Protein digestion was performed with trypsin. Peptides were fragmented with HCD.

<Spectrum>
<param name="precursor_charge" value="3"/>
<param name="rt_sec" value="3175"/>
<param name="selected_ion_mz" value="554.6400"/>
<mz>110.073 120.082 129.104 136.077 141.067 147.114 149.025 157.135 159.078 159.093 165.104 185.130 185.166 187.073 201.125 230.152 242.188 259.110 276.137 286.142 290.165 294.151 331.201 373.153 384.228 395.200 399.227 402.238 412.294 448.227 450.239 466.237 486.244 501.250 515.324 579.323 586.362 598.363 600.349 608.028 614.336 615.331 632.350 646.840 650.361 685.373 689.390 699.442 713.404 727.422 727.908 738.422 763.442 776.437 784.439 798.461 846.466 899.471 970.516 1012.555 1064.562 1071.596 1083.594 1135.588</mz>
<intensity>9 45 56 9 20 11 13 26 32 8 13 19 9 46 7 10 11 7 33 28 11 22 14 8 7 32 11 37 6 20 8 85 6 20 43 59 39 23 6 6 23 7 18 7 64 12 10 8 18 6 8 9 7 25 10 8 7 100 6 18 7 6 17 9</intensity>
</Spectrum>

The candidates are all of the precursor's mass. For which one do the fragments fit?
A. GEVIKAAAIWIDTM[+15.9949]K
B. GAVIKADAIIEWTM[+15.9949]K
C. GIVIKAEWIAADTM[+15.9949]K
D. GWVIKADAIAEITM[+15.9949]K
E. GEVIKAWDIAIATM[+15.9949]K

E fits best. The matched b and y ions number 11 for A, 3 for B, 3 for C, 3 for D and 21 for E.

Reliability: 0.99
Peaks accounted for: y1-H2O at 129.104, y1 at 147.114, int. IA-CO at 157.135, a2 at 159.078, immonium W at 159.093, int. IA at 185.130, b2 at 187.073, y2-CH4SO at 230.152, int. IK at 242.188, b3 at 286.142, y5^2+ at 290.165, y2 at 294.151, y3-CH4SO at 331.201, int. AWD at 373.153, y3 at 395.200, b4 at 399.227, y4-CH4SO at 402.238, int. VIKA at 412.294, y4-H2O at 448.227, b8^2+ at 450.239, y4 at 466.237, int. KAWD at 501.250, y5-CH4SO at 515.324, y5 at 579.323, y6-CH4SO at 586.362, b6 at 598.363, y11-CH4SO^2+ at 600.349, y11^2+ at 632.350, y6 at 650.361, y7-CH4SO at 699.442, y13^2+ at 738.422, y7 at 763.442, b7 at 784.439, b8 at 899.471, b9 at 1012.555, y9 at 1064.562, y10-CH4SO at 1071.596, b10 at 1083.594, y10 at 1135.588